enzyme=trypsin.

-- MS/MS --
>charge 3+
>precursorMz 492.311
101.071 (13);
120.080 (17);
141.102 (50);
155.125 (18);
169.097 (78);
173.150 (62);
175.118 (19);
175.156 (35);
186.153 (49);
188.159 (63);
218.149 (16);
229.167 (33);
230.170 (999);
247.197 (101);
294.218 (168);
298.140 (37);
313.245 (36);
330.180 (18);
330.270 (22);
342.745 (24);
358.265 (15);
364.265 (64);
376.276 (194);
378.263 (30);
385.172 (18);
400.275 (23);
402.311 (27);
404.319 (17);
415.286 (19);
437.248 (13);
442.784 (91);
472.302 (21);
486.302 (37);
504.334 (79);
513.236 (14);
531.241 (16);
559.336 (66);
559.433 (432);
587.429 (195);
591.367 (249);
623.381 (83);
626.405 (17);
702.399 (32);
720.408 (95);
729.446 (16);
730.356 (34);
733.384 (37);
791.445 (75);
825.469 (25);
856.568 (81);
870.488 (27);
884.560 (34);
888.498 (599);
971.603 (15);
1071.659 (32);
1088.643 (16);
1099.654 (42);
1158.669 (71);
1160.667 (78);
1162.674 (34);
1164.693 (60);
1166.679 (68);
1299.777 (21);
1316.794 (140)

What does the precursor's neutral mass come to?
It is 1473.911 Da, since (m/z − 1.00728) × 3 gives that value.

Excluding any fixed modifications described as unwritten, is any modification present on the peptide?
Yes, namely a TMT 6/10/11-plex tag on the N-terminus, a TMT 6/10/11-plex tag on K1 and a TMT 6/10/11-plex tag on K7.

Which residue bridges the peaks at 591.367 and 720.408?
Gap of 129.041 observed, consistent with residue mass 129.043 for glutamate (E).

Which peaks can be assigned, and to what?
101.071 immonium Q
141.102 int. PA-CO
169.097 int. PA
230.170 intact tag
294.218 b1++
298.140 int. PAE
342.745 b2++
358.265 y1-H2O
376.276 y1
378.263 b3++
385.172 int. PAES
442.784 b4++
486.302 b5++
504.334 y2
559.433 a1
587.429 b1
591.367 y3
702.399 y4-H2O
720.408 y4
791.445 y5
856.568 a4
870.488 y6-H2O
884.560 b4
888.498 y6
1071.659 a6
1099.654 b6

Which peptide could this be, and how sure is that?
(tmt)-K(tmt)PAESQK(tmt)
Match confidence: 99%

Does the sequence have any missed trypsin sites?
None were missed.

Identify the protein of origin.
Cyclin-A2 (CCNA2, P20248), residues 113 to 119.

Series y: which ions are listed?
y1, y2, y3, y4, y5 and y6.